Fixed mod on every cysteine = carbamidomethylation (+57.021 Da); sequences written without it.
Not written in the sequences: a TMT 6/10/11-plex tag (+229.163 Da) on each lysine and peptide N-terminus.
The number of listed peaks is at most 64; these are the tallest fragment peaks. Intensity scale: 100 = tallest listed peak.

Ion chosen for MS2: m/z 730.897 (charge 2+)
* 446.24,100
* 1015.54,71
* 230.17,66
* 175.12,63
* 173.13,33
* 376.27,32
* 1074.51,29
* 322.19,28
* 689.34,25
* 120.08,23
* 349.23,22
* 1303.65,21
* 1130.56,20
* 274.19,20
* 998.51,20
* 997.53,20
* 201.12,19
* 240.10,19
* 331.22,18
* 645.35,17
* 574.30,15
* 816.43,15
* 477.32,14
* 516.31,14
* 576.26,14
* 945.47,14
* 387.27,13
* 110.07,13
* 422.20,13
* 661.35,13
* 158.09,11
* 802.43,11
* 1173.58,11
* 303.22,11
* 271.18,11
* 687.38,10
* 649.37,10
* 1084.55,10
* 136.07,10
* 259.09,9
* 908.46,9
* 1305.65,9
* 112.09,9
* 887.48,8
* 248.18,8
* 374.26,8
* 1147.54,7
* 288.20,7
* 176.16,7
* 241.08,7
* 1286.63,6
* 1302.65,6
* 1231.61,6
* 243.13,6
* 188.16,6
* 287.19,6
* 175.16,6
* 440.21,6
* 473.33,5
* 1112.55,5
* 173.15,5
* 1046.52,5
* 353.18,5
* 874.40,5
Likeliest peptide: TDQLEEEVLR
Est. probability: 99%
Explained intensity: 57%
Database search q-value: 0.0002
Protein match: Uncharacterized protein (CHLRE_02g091900v5, A0A2K3E1D8)
Protein's organism: Chlamydomonas reinhardtii
Measured neutral mass: 1459.779 Da
Stretches of unproven order: none
Labelled peaks:
* 446.24,100 "b2"
* 1015.54,71 "y8"
* 230.17,66 "tag ion"
* 175.12,63 "y1"
* 173.13,33 "?"
* 376.27,32 "?"
* 1074.51,29 "b7"
* 322.19,28 "?"
* 689.34,25 "?"
* 120.08,23 "?"
* 349.23,22 "?"
* 1303.65,21 "?"
* 1130.56,20 "y9"
* 274.19,20 "?"
* 998.51,20 "y8-17"
* 997.53,20 "y8-18"
* 201.12,19 "?"
* 240.10,19 "?"
* 331.22,18 "b1"
* 645.35,17 "y5"
* 574.30,15 "b3"
* 816.43,15 "b5"
* 477.32,14 "?"
* 516.31,14 "y4"
* 576.26,14 "?"
* 945.47,14 "b6"
* 387.27,13 "y3"
* 110.07,13 "?"
* 422.20,13 "?"
* 661.35,13 "?"
* 158.09,11 "y1-17"
* 802.43,11 "?"
* 1173.58,11 "b8"
* 303.22,11 "a1"
* 271.18,11 "y2-17"
* 687.38,10 "b4"
* 649.37,10 "?"
* 1084.55,10 "?"
* 136.07,10 "?"
* 259.09,9 "internal EE"
* 908.46,9 "?"
* 1305.65,9 "?"
* 112.09,9 "imm. R-17"
* 887.48,8 "y7"
* 248.18,8 "?"
* 374.26,8 "?"
* 1147.54,7 "?"
* 288.20,7 "y2"
* 176.16,7 "?"
* 241.08,7 "internal EE-18"
* 1286.63,6 "?"
* 1302.65,6 "?"
* 1231.61,6 "?"
* 243.13,6 "internal LE"
* 188.16,6 "?"
* 287.19,6 "?"
* 175.16,6 "?"
* 440.21,6 "?"
* 473.33,5 "?"
* 1112.55,5 "y9-18"
* 173.15,5 "?"
* 1046.52,5 "a7"
* 353.18,5 "?"
* 874.40,5 "?"

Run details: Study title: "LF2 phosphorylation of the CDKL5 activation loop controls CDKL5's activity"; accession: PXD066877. The origin of the sample is Chlamydomonas reinhardtii. The sample: method: TMT 6-plex, Q Exactive Plus. Digestion: trypsin. Which fragmentation method? HCD.